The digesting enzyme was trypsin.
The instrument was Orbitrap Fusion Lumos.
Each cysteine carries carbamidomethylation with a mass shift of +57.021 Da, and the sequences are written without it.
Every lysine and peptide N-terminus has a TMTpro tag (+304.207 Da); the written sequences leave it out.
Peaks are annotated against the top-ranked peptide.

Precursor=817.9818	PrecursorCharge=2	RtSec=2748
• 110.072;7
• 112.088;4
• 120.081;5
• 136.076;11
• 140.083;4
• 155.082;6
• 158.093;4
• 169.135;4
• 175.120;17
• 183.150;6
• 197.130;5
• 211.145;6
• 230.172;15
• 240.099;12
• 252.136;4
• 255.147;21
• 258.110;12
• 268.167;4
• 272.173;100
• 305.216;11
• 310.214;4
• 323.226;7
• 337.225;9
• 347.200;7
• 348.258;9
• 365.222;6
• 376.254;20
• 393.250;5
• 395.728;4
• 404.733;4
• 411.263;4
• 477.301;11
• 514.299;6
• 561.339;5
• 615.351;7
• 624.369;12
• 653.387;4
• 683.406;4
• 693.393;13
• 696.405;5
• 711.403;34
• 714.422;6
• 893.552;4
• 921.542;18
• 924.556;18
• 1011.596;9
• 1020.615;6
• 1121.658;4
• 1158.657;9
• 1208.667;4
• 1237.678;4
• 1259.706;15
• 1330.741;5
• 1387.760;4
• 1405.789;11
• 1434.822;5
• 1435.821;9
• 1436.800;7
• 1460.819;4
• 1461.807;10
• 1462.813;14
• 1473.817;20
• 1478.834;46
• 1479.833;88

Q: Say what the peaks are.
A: y2 (272.173) | b4 (711.403) | y2-NH3 (255.147) | b1 (376.254) | b6 (921.542) | y8 (924.556) | y1 (175.120) | y11 (1259.706) | b4-H2O (693.393) | b3 (624.369) | b2 (477.301) | tag ion (305.216) | a1 (348.258) | y10 (1158.657) | y9 (1011.596) | y5 (615.351) | int. PI (211.145) | b7 (1020.615) | y4 (514.299) | int. PI-CO (183.150) | y6 (714.422) | imm(F) (120.081) | y6-H2O (696.405) | a6 (893.552) | int. PIVT (411.263) | y1-NH3 (158.093) | int. PIV (310.214) | int. PIVTLE (653.387) | a4 (683.406) | imm(R-NH3) (112.088) | b8 (1121.658)

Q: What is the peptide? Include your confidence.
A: ATFSPIVTLEPR
Reliability: firm

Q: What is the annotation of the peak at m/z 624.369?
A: m/z 624.369 is due to b3, that is, the first 3 residues (ATF), charge 1+.

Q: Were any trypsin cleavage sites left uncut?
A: There are none.